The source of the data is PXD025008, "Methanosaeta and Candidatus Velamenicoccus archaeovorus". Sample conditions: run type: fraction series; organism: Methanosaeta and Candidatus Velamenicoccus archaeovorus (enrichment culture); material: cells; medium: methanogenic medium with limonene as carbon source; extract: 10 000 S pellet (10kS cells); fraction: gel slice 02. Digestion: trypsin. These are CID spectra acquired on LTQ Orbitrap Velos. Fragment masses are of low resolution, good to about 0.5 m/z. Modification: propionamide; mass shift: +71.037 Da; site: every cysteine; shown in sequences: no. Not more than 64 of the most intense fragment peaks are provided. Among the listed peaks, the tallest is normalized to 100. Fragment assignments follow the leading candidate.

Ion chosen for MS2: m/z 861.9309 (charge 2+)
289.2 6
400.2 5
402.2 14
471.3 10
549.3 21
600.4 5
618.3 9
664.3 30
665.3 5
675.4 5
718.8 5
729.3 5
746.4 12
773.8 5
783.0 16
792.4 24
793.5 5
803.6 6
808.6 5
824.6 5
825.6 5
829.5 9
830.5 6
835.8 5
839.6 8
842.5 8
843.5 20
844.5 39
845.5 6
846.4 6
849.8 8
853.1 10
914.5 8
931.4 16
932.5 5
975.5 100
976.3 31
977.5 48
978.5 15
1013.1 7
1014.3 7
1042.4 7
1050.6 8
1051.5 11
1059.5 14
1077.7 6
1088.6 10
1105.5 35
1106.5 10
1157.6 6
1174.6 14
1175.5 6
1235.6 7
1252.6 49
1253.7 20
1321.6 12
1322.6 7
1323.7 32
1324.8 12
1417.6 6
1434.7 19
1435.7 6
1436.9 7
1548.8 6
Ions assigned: y2 +NR (289.2) | y3 +L (402.2) | y4 +F (549.3) | y5 +D (664.3) | y6 +Q (792.4) | y8 +NA (977.5) | y9 +Q (1105.5) | y10 +F (1252.6) | y11 +A (1323.7) | y12^2 +I (718.8) | y13^2 +Q (783.0) | b4 (400.2) | b5 +A (471.3) | b6 +F (618.3) | b7 +Q (746.4) | b9 +NA (931.4) | b10 +Q (1059.5) | b11 +D (1174.6) | b12 +F (1321.6) | b13 +L (1434.7) | b14 +N (1548.8) | y7-NH3 (846.4) | y9-NH3 (1088.6) | y10-NH3 (1235.6) | b6-H2O (600.4) | b7-NH3 (729.3) | b8-H2O (842.5) | b9-NH3 (914.5) | b10-NH3 (1042.4) | b11-NH3 (1157.6) | b13-NH3 (1417.6) | p-H2O^2 (853.1) | y5 isotope (665.3) | y6 isotope (793.5) | b9 isotope (932.5) | y8 isotope (978.5) | y9 isotope (1106.5) | b11 isotope (1175.5) | y10 isotope (1253.7) | b12 isotope (1322.6) | y11 isotope (1324.8) | b13 isotope (1435.7)
Interpretation: ASQIAFQNAQDFLNR
Confidence: almost certain
Chemical formula: C75H115N23O24 | Calculated mass: 1721.8485 Da | Precursor mass error: -0.7 ppm | Explained intensity: 65% | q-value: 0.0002 | Order taken from the database: A1-S2, N8-A9